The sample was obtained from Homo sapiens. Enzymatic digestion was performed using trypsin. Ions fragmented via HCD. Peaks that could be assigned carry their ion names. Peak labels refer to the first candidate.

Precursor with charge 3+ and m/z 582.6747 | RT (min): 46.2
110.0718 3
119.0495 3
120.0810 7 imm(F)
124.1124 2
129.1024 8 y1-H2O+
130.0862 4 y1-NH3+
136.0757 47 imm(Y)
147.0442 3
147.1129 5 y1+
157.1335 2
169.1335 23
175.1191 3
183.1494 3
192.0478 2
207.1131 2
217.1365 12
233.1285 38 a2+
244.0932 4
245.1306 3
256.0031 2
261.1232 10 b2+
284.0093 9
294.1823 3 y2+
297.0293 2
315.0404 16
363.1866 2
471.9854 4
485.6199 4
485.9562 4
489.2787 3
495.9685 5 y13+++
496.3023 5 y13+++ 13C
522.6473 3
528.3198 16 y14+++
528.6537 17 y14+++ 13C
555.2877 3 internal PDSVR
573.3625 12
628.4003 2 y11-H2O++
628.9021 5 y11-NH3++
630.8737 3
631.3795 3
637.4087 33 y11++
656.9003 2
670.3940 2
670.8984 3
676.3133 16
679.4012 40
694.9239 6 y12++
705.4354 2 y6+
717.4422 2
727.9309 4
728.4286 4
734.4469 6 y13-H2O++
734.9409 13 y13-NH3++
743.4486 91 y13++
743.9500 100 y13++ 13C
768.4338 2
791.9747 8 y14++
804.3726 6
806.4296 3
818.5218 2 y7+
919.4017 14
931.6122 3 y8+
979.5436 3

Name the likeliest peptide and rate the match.
YPPDSVRLLGRVVFK
Probability correct: 0.99
Alternatives: -